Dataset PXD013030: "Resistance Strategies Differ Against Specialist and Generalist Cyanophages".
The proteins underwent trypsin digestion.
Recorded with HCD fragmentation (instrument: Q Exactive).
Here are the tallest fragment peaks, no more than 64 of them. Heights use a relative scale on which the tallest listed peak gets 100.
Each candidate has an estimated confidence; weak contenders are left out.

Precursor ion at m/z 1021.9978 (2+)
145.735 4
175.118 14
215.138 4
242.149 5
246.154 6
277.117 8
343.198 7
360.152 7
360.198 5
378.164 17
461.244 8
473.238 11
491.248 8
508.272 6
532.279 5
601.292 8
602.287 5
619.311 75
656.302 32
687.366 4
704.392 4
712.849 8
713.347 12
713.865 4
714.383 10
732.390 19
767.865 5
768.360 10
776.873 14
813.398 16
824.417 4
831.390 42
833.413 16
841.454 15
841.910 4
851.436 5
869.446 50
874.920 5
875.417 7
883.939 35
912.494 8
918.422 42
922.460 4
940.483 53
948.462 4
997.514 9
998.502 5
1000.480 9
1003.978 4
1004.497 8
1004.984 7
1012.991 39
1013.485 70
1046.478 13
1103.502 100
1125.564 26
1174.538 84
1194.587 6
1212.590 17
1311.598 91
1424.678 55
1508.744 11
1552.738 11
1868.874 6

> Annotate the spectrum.
175.118 [y1 +R], 246.154 [y2 +A], 360.198 [y3 +N], 461.244 [y4 +T], 532.279 [y5 +A], 831.390 [y8 +PDS], 918.422 [y9 +S], 1046.478 [y10 +Q], 1103.502 [y11 +G], 1174.538 [y12 +A], 1311.598 [y13 +H], 656.302 [y13++], 1552.738 [y15 +QL], 776.873 [y15++], 833.413 [y16++ +L], 883.939 [y17++ +T], 948.462 [y18++ +E], 277.117 [b2 +FE], 378.164 [b3 +T], 491.248 [b4 +L], 619.311 [b5 +Q], 732.390 [b6 +L], 869.446 [b7 +H], 940.483 [b8 +A], 997.514 [b9 +G], 1125.564 [b10 +Q], 1212.590 [b11 +S], 1424.678 [b13 +PD], 1868.874 [b18], 767.865 [y15-H2O++], 768.360 [y15-NH3++], 824.417 [y16-H2O++], 875.417 [y17-NH3++], 360.152 [b3-H2O], 473.238 [b4-H2O], 601.292 [b5-H2O], 714.383 [b6-H2O], 851.436 [b7-H2O], 1194.587 [b11-H2O], 704.392 [a6], 841.454 [a7], 912.494 [a8], 1012.991 [p-H2O++], 1013.485 [p-NH3++], 215.138 [int. TL], 242.149 [int. LQ], 343.198 [int. TLQ]

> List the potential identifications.
FETLQLHAGQSPDSATNAR (confidence 0.99)

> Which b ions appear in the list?
b2, b3, b4, b5, b6, b7, b8, b9, b10, b11, b13 and b18.